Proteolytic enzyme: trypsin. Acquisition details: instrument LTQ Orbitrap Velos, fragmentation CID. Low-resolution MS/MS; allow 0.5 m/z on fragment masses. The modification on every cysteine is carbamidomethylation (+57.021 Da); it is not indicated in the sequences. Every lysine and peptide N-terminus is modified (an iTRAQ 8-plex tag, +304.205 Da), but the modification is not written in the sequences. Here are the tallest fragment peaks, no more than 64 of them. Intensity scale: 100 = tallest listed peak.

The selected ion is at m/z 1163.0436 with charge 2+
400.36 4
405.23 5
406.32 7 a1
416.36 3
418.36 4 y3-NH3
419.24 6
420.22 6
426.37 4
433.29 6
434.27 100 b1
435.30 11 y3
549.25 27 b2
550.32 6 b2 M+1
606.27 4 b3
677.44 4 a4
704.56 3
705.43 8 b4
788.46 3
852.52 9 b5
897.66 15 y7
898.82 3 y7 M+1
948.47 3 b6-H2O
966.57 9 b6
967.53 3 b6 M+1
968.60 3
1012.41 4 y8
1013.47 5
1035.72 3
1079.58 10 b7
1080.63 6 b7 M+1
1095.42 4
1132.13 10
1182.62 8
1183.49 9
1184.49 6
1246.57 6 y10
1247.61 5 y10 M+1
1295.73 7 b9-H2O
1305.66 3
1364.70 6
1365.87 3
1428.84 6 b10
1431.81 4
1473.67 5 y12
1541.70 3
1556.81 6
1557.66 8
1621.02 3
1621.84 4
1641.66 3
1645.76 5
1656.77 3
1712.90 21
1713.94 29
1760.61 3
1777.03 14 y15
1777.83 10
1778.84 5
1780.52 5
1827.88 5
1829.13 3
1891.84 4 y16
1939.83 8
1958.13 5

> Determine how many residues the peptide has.
Length: 17 residues.

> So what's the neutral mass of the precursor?
The value is 2324.073 Da, the product of (m/z − 1.00728) and 2.

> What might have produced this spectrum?
EDGVFNISM(+15.99)DNTCSLFR (99%)

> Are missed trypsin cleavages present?
None present.

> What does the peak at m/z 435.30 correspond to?
m/z 435.30 is identified as y3, representing the last 3 residues (LFR), charge 1+.

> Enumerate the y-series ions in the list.
y3, y7, y8, y10, y12, y15 and y16.